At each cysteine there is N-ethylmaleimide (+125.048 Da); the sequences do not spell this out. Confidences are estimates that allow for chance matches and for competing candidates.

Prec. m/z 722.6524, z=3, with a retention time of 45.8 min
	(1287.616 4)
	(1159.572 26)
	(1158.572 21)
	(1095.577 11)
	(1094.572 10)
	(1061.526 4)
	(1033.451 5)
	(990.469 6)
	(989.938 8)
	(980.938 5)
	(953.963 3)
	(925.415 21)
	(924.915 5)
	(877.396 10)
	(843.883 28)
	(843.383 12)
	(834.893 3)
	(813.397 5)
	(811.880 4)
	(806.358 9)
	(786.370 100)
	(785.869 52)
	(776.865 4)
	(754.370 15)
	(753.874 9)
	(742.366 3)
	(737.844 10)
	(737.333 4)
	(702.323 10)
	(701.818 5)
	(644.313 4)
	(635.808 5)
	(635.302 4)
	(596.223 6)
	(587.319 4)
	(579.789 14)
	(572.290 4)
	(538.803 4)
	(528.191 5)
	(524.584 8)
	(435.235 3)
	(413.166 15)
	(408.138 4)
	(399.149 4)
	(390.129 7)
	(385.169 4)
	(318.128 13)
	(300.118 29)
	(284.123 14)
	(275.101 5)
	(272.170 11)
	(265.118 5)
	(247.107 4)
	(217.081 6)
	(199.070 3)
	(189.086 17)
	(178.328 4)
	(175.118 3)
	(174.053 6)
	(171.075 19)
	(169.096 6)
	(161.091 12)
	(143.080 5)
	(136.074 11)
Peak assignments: 785.87 = y(14)^2, 300.12 = b(3)-H2O, 1159.57 = y(10) iso1, 1158.57 = y(10), 171.08 = b(2)-H2O, 189.09 = b(2), 413.17 = int PADE, 284.12 = int DPA, 579.79 = y(10)^2, 318.13 = b(3), 161.09 = a(2), 843.38 = y(15)^2, 136.07 = imm. Y, 272.17 = y(2), 1095.58 = y(10)-CH4SO iso1, 877.40 = y(7), 1094.57 = y(10)-CH4SO, 806.36 = y(6), 390.13 = int EYD-H2O, 990.47 = y(8), 596.22 = b(5), 217.08 = int SE, 169.10 = int PA, 813.40 = y(7)-CH4SO, 980.94 = y(17)-NH3^2, 701.82 = y(12)^2, 635.81 = y(11)-NH3^2, 924.92 = y(16)^2, 399.15 = int DPAD, 1287.62 = y(11), 644.31 = y(11)^2, 408.14 = int EYD, 635.30 = y(11)-H2O^2, 572.29 = y(4), 776.87 = y(14)-H2O^2, 737.33 = y(13)^2, 1061.53 = y(9), 175.12 = y(1), 199.07 = int SE-H2O, 435.24 = y(3), 742.37 = y(6)-CH4SO
Putative peptide: TSEYDPADEPALASM[Oxidation]HYPR [high]
Modifications: oxidation on M15
Chemical formula: C93H136N24O34S
Calculated monoisotopic mass: 2164.9371 Da
Source protein: BY PROTMAP: gi|472588555|gb|EMS26027.1| NADH dehydrogenase (Ubiquinone) 1 beta subcomplex 8 [Rhodosporidium toruloides NP11] gi|647396344|emb|CDR38440.1| RHTO0S03e09538g1_1 [Rhodosporidium toruloides] (FGENESH: predicted gene_1.478, A0A0K3C7I1)
Residues: 37-55
Neutral mass: 2164.935 Da

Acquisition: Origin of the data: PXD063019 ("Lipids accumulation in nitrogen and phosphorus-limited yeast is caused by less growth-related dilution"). Species in the dataset: Yarrowia lipolytica and Rhodotorula toruloides. Experimental condition: strain: IFO0880; material: cells; method: label-free data-dependent acquisition, Orbitrap Fusion Lumos. Peptides were generated by digestion with trypsin. Acquired with HCD fragmentation.